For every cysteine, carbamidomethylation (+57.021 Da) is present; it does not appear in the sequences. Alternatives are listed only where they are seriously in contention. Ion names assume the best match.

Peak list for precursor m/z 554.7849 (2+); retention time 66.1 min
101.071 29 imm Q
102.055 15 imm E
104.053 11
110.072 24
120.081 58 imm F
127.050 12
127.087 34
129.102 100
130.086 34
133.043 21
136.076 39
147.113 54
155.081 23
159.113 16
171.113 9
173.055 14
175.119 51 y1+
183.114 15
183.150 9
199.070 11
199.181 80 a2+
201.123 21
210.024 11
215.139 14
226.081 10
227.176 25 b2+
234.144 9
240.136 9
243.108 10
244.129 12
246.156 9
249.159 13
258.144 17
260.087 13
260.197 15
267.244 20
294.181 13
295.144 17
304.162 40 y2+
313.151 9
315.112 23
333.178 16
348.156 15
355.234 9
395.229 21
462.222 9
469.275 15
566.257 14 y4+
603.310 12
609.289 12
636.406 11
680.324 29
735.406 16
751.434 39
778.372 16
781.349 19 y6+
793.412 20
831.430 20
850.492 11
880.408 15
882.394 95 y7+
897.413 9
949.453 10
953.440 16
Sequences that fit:
* LITSQFDER	firm
PTMs: none | Calculated mass: 1107.5560 Da | Error: -0.7 ppm | Share of listed intensity explained: 30% | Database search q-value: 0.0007 | Neutral mass: 1107.555 Da

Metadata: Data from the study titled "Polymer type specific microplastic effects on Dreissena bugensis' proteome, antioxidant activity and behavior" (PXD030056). Biological source: Dreissena rostriformis bugensis. The sample: material: digestive gland. Cleavage enzyme: trypsin. Source instrument: Q Exactive HF-X.